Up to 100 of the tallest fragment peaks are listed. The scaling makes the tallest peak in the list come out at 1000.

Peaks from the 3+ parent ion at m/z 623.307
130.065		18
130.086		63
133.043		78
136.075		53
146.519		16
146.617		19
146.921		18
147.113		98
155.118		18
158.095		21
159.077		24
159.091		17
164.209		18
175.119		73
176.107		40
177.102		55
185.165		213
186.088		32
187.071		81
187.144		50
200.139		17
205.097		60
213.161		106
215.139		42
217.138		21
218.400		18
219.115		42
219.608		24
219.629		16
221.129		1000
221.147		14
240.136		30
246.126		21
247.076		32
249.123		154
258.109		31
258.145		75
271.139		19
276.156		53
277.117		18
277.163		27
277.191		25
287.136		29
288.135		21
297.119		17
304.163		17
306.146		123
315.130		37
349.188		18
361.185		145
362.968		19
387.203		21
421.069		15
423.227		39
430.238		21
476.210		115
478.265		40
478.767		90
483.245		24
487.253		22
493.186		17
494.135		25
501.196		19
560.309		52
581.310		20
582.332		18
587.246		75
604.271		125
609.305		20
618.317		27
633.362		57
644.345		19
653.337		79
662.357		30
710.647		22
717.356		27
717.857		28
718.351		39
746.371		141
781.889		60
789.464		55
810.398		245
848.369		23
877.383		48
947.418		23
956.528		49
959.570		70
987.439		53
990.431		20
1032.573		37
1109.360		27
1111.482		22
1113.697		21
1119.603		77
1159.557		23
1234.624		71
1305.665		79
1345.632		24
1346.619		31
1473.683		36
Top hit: TFGAGEADC(cam)GLRPLFEK (confidence 0.99)
PTMs: carbamidomethylation on C9; Calculated monoisotopic mass: 1866.8934 Da; Share of listed intensity explained: 55%; Bonds covered: 13 of 16; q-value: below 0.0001; Organism: Bos taurus
Labelled peaks:
147.113,y1
276.156,y2
423.227,y3
633.362,y5
789.464,y6
959.570,y8
1119.603,y9
560.309,y9^2
1234.624,y10
1305.665,y11
653.337,y11^2
717.857,y12^2
746.371,y13^2
781.889,y14^2
810.398,y15^2
249.123,b2
306.146,b3
130.086,y1-17
258.145,y2-18
609.305,y10-17^2
288.135,b3-18
221.129,a2
159.077,int GE-28
177.102,int FG-28
186.088,int GAG
187.071,int GE
205.097,int FG
258.109,int AGE
277.117,int FE
315.130,int GAGE
487.253,int PLFE
133.043,imm(C(cam))

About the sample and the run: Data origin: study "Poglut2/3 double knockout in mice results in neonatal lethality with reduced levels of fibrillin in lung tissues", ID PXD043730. The specimen is from Mus musculus. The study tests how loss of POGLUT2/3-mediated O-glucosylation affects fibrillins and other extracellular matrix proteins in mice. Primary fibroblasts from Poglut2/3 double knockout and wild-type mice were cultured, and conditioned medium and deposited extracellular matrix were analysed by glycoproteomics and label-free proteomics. Peptides were generated by digestion with trypsin. Instrument = Q Exactive; fragmentation = HCD.